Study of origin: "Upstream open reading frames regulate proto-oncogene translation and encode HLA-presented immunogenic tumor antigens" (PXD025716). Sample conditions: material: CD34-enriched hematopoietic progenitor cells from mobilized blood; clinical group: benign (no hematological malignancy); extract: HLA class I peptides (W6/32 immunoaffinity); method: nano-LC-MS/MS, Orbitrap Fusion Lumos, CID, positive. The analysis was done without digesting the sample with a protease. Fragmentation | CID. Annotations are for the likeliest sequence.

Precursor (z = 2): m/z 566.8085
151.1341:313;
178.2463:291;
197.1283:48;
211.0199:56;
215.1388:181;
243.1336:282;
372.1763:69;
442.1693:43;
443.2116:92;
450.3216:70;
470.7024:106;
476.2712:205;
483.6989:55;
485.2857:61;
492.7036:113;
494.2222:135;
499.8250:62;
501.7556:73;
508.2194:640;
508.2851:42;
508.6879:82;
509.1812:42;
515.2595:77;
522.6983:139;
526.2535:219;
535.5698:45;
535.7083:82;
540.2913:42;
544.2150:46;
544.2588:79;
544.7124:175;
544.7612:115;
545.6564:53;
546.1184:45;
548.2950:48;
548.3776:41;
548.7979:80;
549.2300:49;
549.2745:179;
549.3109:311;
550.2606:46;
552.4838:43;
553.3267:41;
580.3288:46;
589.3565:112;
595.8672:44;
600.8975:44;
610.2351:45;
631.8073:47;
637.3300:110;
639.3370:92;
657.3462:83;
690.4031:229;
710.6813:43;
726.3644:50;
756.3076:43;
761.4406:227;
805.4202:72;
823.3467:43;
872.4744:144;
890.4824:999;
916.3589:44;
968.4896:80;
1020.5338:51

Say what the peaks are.
215.1388 is a2+ | 243.1336 is b2+ | 372.1763 is b3+ | 443.2116 is b4+ | 476.2712 is y4+ | 501.7556 is y9-NH3++ | 526.2535 is b5-H2O+ | 544.2588 is b5+ | 589.3565 is y5+ | 639.3370 is b6-H2O+ | 657.3462 is b6+ | 690.4031 is y6+ | 726.3644 is b7-H2O+ | 761.4406 is y7+ | 872.4744 is y8-H2O+ | 890.4824 is y8+ | 968.4896 is b9-H2O+

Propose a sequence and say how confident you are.
LEEATLSELK - very strong

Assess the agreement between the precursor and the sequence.
The theoretical m/z is 566.8084, which gives an error of +0.1 ppm.